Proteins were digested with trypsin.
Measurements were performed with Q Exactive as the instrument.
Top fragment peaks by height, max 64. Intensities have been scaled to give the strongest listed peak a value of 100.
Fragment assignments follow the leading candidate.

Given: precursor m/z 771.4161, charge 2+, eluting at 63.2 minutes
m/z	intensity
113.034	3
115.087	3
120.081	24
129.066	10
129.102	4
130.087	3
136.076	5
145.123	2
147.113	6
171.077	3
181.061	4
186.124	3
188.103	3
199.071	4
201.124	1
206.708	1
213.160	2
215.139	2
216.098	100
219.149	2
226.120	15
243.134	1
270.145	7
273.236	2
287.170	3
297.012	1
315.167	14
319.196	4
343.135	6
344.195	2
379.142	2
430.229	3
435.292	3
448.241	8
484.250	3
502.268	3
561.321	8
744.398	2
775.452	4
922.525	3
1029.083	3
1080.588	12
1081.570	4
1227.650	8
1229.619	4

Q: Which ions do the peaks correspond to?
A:
- y(1)+ +K, 147.113
- y(3)+ +TA, 319.196
- y(4)+ +E, 448.241
- y(5)+ +L, 561.321
- y(7)+ +TL, 775.452
- y(8)+ +F, 922.525
- y(10)+ +GT, 1080.588
- y(11)+ +F, 1227.650
- b(2)+ +TN, 216.098
- b(3)+ +V, 315.167
- y(1)-H2O+, 129.102
- y(1)-NH3+, 130.087
- y(2)-NH3+, 201.124
- y(4)-H2O+, 430.229
- b(2)-NH3+, 199.071
- a(2)+, 188.103
- a(3)+, 287.170
- internal-TL, 215.139
- internal-LE, 243.134
- F immonium, 120.081

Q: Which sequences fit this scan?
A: TNVFGTFTLLETAK
Estimated confidence: 99%

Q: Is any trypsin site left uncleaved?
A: It has none.

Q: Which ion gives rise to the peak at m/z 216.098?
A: That peak, m/z 216.098, is b(2)+: the first 2 residues (TN), charge 1+.